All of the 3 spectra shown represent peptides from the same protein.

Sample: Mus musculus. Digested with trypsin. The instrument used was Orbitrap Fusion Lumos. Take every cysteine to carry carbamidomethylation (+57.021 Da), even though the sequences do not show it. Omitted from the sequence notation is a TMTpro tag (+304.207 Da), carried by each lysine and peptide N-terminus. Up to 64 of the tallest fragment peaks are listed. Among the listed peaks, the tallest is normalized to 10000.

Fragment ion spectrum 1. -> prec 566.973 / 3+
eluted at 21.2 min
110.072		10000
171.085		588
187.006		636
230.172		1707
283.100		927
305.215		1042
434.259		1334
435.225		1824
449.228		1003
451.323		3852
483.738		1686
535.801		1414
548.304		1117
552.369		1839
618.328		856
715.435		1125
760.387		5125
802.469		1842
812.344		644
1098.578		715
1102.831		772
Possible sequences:
* EGGPDHSYTK (0.99)
Identified fragments: 110.072: imm. H; 760.387: b5; 451.323: y1; 802.469: y4; 552.369: y2; 483.738: b7-18^2; 434.259: b1; 715.435: y3; 548.304: b3; 305.215: intact tag; 449.228: b6^2

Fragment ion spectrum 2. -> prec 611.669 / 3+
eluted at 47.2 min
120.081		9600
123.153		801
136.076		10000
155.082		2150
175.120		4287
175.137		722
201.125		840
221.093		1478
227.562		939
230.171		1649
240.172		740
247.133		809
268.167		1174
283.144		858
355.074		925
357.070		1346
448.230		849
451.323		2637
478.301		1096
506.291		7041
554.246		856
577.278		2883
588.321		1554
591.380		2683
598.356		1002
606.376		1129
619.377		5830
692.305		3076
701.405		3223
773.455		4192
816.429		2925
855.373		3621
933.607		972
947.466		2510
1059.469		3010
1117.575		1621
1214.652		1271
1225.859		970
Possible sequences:
* SNLPGLMDIQAVDR (0.99)
Identified fragments: 506.291: b2; 619.377: b3; 175.120: y1; 773.455: b5; 701.405: y6; 816.429: y7; 591.380: a3; 947.466: y8; 1117.575: y10; 588.321: y5; 268.167: internal LPG; 478.301: a2

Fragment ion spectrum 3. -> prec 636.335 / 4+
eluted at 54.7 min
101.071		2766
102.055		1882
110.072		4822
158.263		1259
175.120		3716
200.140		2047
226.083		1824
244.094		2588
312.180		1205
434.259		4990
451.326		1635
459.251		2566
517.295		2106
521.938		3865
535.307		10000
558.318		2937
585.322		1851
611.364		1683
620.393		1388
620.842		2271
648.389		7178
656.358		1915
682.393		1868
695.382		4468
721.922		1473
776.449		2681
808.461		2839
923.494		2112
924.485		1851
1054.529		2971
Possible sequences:
* ETLQENLENLMDIHVFHR (0.99)
Identified fragments: 535.307: b2; 648.389: b3; 434.259: b1; 110.072: imm. H; 695.382: y5; 175.120: y1; 1054.529: y8; 558.318: y4; 808.461: y6; 101.071: imm. Q; 776.449: b4; 244.094: internal EN; 459.251: y3; 923.494: y7; 517.295: b2-18; 102.055: imm. E; 226.083: internal EN-18; 620.393: a3; 312.180: y2

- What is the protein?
  Low-density lipoprotein receptor-related protein 4 (Lrp4, Q8VI56).